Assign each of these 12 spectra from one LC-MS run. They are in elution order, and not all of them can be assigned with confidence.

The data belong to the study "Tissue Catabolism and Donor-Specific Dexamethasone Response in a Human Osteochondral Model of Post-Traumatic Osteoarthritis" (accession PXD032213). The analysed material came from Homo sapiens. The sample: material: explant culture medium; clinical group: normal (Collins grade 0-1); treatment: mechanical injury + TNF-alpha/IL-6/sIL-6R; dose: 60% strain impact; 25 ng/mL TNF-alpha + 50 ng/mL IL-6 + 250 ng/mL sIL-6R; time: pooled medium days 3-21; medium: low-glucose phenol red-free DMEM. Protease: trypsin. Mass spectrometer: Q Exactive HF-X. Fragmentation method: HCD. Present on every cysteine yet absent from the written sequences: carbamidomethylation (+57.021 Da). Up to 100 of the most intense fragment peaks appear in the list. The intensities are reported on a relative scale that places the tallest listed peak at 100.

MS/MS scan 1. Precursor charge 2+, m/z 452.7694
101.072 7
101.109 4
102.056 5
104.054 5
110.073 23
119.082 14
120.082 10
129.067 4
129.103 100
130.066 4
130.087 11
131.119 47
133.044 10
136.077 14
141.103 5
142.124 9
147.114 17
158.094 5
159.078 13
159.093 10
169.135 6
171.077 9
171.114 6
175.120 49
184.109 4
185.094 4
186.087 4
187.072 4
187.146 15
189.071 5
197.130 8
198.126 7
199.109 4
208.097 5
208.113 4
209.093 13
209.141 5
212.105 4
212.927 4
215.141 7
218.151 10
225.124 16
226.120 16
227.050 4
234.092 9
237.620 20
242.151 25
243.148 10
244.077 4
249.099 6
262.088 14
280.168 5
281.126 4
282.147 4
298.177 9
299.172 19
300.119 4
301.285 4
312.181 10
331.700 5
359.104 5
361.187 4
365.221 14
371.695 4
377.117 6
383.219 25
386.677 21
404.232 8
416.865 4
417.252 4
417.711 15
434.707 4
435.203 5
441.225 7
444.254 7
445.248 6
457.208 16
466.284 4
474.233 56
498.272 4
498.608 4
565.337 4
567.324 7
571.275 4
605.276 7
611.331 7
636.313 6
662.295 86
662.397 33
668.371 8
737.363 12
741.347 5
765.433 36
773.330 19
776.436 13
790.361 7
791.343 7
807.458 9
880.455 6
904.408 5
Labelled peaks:
ion	m/z
y1	147.114
y2	218.151
y3	365.221
y5	565.337
y6	662.397
y6^2	331.700
y7	776.436
b2	243.148
y1-18	129.103
y1-17	130.087
b2-17	226.120
a1	101.109
parent-17^2	444.254
F immonium	120.082
First choice: KNPSIFAK (0.80)

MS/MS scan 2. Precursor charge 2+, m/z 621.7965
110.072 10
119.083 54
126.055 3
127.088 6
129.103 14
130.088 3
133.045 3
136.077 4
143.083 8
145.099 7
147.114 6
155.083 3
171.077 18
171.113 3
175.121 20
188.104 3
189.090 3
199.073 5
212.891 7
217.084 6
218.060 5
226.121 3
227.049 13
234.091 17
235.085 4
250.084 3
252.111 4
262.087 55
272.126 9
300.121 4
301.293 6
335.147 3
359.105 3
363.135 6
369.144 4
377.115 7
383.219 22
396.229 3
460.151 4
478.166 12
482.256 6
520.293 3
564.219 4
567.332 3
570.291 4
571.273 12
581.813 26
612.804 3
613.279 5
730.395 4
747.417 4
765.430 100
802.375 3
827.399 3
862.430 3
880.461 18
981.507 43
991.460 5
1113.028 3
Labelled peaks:
ion	m/z
y1	175.121
y4	567.332
y6	765.430
y6^2	383.219
y7	880.461
y8	981.507
y9^2	571.273
b2	262.087
b3	363.135
b4	478.166
y6-18	747.417
y8-18^2	482.256
b4-18	460.151
a2	234.091
parent-17^2	613.279
internal-TD-28	189.090
internal-TD-18	199.073
internal-TD	217.084
internal-CTD-18	359.105
internal-CTD	377.115
C(cam) immonium	133.045
Y immonium	136.077
First choice: TCTDPTTYKR (0.99)
Share of listed intensity explained: 57%
Cleavages seen: 6 of 9
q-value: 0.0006
Taxon: Homo sapiens

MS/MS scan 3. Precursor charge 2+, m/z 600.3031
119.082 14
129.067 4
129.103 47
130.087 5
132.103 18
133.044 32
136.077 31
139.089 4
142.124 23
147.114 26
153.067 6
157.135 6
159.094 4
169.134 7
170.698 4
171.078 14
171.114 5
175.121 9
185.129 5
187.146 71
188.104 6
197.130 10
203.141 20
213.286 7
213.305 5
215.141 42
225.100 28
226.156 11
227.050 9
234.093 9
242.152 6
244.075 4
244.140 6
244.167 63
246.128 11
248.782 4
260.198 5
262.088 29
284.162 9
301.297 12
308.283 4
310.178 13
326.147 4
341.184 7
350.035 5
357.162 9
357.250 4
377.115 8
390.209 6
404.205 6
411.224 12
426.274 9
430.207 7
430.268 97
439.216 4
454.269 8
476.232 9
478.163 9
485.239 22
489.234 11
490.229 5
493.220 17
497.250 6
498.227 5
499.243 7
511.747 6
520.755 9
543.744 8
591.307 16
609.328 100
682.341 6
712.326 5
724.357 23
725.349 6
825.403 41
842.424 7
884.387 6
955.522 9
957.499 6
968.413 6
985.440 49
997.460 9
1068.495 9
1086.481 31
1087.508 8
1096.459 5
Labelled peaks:
ion	m/z
y1	132.103
y2	203.141
b2	225.100
b3	326.147
b6	712.326
b8	884.387
b9	997.460
b9^2	499.243
b10	1068.495
y2-18	185.129
y9-18	957.499
b9-18^2	490.229
parent-18^2	591.307
First choice: SHTKEEN(deam)GLAL (0.65)

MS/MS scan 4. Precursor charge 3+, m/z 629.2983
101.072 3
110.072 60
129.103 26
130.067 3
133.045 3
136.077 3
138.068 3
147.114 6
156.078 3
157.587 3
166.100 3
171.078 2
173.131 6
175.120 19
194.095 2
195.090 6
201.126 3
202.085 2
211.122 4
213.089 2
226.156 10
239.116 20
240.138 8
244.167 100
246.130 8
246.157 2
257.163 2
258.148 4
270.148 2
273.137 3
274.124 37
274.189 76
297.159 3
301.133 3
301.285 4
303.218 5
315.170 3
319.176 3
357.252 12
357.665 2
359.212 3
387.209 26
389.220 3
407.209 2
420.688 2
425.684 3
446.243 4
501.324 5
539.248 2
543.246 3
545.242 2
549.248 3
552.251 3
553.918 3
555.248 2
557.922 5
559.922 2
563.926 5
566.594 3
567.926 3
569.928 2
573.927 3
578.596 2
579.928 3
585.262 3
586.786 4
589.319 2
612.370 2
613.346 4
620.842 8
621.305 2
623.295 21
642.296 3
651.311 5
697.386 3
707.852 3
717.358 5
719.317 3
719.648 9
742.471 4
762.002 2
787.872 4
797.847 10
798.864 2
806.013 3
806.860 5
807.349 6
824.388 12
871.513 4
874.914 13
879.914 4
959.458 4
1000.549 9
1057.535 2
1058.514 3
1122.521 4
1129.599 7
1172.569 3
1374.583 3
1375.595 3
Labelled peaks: no assignments
First choice: none found

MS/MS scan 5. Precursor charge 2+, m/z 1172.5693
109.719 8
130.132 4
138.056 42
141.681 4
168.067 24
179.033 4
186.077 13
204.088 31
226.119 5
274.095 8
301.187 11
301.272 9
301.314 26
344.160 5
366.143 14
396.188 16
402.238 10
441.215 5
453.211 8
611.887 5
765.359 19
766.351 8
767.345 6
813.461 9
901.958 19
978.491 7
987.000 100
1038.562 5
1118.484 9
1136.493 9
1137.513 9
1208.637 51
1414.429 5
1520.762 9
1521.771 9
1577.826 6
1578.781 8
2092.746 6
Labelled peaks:
ion	m/z
y3	301.187
y4	402.238
y9	813.461
y11	1038.562
y13	1208.637
y17	1520.762
y18	1577.826
y20^2	901.958
y22^2	987.000
b9	767.345
b14	1136.493
y22-17^2	978.491
b14-18	1118.484
internal-PQ	226.119
internal-P(ox)GPQ	396.188
internal-P(ox)GPQG	453.211
y17 iso1	1521.771
First choice: GDAGAP(ox)GPQGPSGAP(ox)GPQGPTGVTGPK (0.40)

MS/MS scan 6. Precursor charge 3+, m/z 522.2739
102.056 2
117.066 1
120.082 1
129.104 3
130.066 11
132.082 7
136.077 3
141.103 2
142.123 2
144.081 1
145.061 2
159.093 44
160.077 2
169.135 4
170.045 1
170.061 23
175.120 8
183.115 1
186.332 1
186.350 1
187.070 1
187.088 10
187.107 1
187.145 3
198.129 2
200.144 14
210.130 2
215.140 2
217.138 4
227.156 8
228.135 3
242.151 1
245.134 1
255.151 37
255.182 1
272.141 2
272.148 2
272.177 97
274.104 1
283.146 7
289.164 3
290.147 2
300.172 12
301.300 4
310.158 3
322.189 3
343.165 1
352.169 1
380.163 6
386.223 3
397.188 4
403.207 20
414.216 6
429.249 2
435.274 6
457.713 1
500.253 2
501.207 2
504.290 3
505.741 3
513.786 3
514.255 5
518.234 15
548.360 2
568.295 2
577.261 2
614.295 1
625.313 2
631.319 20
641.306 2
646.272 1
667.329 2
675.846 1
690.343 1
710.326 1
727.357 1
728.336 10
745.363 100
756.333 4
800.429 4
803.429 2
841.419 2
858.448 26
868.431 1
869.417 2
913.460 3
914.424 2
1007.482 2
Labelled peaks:
ion	m/z
y1	175.120
y2	322.189
y3	435.274
y4	548.360
y8	1007.482
y9^2	568.295
y10^2	625.313
y11^2	675.846
b2	215.140
y11-17^2	667.329
a2	187.145
F immonium	120.082
First choice: LTTNKDDDNILFR (0.90)
Share of listed intensity explained: 5%
Cleavages seen: 8 of 12
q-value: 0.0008
Taxon: Homo sapiens

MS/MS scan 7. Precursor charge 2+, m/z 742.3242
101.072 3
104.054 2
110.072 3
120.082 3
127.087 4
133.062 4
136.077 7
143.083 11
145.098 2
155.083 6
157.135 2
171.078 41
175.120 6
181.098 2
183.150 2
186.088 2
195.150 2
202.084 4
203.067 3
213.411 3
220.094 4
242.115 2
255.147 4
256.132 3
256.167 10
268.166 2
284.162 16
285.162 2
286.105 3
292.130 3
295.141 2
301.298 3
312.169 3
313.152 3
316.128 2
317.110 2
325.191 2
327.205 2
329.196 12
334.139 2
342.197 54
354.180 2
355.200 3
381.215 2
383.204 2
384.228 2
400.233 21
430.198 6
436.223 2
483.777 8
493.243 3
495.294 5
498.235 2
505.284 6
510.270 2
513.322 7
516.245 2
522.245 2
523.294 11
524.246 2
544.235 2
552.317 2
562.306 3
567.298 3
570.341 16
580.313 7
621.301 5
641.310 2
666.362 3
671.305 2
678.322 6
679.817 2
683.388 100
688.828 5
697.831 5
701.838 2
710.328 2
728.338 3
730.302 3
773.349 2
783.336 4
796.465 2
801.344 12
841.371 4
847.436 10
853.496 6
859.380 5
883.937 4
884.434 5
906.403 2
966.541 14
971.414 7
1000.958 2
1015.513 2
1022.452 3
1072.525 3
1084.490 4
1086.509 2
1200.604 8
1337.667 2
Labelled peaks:
ion	m/z
y1	133.062
y2	220.094
y3	334.139
b6	641.310
b7	728.338
b8	859.380
b8^2	430.198
b9	1022.452
y2-18	202.084
y2-17	203.067
y3-18	316.128
y3-17	317.110
b5-18	522.245
b7-18	710.328
b8-18	841.371
Q immonium	101.072
M immonium	104.054
H immonium	110.072
Y immonium	136.077
First choice: HGMTLTSMYQNSN (0.90)
Share of listed intensity explained: 10%
Cleavages seen: 7 of 12
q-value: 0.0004
Taxon: Homo sapiens

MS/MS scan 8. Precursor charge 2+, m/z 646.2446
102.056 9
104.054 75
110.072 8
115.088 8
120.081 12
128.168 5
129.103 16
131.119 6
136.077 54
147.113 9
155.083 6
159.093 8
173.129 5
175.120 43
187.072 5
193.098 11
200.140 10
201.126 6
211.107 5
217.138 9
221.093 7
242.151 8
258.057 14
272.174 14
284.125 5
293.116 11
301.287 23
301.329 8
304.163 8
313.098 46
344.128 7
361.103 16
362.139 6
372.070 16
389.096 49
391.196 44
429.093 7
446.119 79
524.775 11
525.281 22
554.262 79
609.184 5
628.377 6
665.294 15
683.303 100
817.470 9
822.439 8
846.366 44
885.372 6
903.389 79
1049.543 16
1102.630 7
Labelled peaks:
ion	m/z
y1	175.120
y2	304.163
y3	391.196
y4	554.262
y5	683.303
y6	846.366
y7	903.389
b2	258.057
b3	389.096
b4	446.119
b5	609.184
y5-18	665.294
y7-18	885.372
b3-17	372.070
b4-17	429.093
a3	361.103
internal-GY-28	193.098
internal-GY	221.093
internal-YE	293.116
E immonium	102.056
M immonium	104.054
Y immonium	136.077
First choice: CN(-nh3)MGYEYSER (0.70)

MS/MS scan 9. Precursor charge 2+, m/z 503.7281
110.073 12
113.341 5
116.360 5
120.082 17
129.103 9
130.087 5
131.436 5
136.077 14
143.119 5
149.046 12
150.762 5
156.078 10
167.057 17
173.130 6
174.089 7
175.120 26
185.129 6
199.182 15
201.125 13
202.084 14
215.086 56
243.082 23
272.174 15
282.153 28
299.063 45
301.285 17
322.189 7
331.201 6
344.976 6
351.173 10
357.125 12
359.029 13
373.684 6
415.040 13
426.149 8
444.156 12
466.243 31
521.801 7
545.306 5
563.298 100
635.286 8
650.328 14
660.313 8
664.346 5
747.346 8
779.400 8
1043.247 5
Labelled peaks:
ion	m/z
y1	175.120
y2	322.189
y4	466.243
y5	563.298
y5^2	282.153
y6	650.328
y7	747.346
b3	357.125
b4	444.156
b4-18	426.149
F immonium	120.082
First choice: CVN(-nh3)SPGSFR (0.65)

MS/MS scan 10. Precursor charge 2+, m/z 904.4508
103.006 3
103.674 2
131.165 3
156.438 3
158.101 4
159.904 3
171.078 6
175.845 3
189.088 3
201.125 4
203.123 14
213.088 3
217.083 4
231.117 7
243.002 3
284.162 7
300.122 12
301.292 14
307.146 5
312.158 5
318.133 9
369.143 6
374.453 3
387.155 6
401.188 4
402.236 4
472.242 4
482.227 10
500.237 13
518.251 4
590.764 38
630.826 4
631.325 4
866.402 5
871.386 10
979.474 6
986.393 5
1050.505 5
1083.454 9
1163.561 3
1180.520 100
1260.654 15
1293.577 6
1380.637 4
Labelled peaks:
ion	m/z
y2	307.146
y7	866.402
y8	979.474
y9	1050.505
y11	1260.654
y11^2	630.826
b2	231.117
b4-18	401.188
a2	203.123
y11^2 iso1	631.325
First choice: MVSTEPLALTETDICK (0.90)
Share of listed intensity explained: 18%
Cleavages seen: 6 of 15
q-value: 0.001
Taxon: Homo sapiens

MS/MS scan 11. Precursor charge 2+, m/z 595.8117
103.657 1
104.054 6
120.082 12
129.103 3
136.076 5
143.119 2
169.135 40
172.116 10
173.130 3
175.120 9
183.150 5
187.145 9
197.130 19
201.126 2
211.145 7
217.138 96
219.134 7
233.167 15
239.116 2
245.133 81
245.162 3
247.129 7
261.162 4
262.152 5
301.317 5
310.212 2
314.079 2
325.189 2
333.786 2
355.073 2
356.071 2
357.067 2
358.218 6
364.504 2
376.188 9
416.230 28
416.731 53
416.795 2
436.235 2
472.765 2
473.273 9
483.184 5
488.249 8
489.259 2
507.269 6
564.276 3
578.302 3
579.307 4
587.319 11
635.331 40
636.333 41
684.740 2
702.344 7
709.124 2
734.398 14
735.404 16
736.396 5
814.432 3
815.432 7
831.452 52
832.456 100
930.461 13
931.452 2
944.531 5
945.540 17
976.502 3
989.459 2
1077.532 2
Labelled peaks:
ion	m/z
y1	175.120
y2	262.152
y4	488.249
y5	587.319
y6	702.344
y7	815.432
y8	930.461
y9	1077.532
b2	261.162
b3	376.188
a2	233.167
F immonium	120.082
First choice: LFN(deam)LDVPESR (0.90)
Share of listed intensity explained: 12%
Cleavages seen: 8 of 9
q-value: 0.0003
Taxon: Homo sapiens

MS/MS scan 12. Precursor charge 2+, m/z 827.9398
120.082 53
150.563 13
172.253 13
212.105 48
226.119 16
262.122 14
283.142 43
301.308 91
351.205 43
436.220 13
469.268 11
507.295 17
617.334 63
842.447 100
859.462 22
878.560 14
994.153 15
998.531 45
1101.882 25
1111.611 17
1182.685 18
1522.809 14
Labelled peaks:
ion	m/z
y5	617.334
y7	842.447
y9	998.531
y10	1111.611
b2	262.122
y2-18	226.119
internal-NP	212.105
internal-PNA	283.142
F immonium	120.082
First choice: FNPNAIGVPQPYLN(-nh3)K (0.40)